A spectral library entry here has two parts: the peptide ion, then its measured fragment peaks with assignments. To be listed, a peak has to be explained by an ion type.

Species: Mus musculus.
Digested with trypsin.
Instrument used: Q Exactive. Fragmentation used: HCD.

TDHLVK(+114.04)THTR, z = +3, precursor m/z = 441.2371
110.071|6445 [immonium H] 175.119|1345 [y(1)] 189.086|1026 [a(2)]
207.117|942 [y(3)++] 217.082|1283 [b(2)] 223.155|1111 [int. HL-CO]
251.149|2348 [int. HL] 253.092|1149 [int. DH] 257.640|431 [y(4)++]
276.167|2378 [y(2)] 336.133|1422 [b(3)-H2O] 354.141|2885 [b(3)]
366.177|391 [int. DHL] 369.212|9999 [y(8)+++] 378.709|2751 [y(5)++]
407.553|2961 [y(9)+++] 413.225|2319 [y(3)] 428.243|2744 [y(6)++]
435.234|3142 [parent-H2O+++] 449.212|393 [b(4)-H2O] 467.229|1565 [b(4)]
484.786|2221 [y(7)++] 514.272|4145 [y(4)] 553.315|3813 [y(8)++]
566.289|406 [b(5)] 756.413|2212 [y(5)] 855.479|1782 [y(6)]
968.556|766 [y(7)]
Reliability: 99%